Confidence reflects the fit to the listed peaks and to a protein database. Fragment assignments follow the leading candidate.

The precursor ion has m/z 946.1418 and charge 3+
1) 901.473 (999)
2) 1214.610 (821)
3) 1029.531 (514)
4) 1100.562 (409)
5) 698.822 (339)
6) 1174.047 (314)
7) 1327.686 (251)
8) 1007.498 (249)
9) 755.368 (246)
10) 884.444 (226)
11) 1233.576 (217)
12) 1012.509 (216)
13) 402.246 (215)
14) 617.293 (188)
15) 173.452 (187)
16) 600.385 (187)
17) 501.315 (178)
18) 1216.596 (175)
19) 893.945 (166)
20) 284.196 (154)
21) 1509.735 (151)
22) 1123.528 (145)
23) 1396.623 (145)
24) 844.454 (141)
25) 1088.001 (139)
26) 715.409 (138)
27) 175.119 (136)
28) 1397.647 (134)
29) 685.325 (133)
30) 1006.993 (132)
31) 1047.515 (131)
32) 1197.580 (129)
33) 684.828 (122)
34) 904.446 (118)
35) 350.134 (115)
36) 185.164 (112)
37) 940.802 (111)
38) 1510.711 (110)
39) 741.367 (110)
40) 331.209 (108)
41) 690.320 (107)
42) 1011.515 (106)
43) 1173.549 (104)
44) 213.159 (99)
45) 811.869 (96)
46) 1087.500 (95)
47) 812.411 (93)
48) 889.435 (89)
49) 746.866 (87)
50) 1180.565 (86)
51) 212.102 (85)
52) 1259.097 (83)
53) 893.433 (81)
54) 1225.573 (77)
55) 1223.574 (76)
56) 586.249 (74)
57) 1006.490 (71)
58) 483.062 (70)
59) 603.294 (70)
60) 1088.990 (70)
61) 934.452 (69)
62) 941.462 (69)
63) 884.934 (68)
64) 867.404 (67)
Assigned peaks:
175.119,y1
212.102,b2
331.209,y3
350.134,int. YGE
402.246,y4
501.315,y5
586.249,b6
600.385,y6
617.293,b12^2+
690.320,b13-NH3^2+
698.822,b13^2+
715.409,y7
755.368,b14^2+
844.454,y8
884.444,b9
901.473,y9
904.446,b17^2+
1011.515,y10-H2O
1012.509,y10-NH3
1029.531,y10
1047.515,b10
1087.500,b11-NH3
1100.562,y11
1197.580,y12-NH3
1214.610,y12
1233.576,b12
1327.686,y13
1396.623,b13
1509.735,b14
Sequences that fit:
* NPSTGEKGIYGEYLINAQGEDVVAGVR, 0.99
Modified residues: none
Elemental formula: C123H194N34O43
Precursor mass error: -0.1 ppm
Share of listed intensity explained: 63%
Backbone bonds with an ion: 18 of 26
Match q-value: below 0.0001
Observed mass: 2835.404 Da
Order not shown by the fragments: N1-P2, S3-E6, K7-I9, G11-E12, G25-V26

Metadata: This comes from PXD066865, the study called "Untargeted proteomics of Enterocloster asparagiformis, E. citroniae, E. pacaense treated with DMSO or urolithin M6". Sample details: material: cell lysate; treatment: vehicle (DMSO); time: 4 h. The proteins underwent trypsin digestion. Spectrometer: Orbitrap Fusion.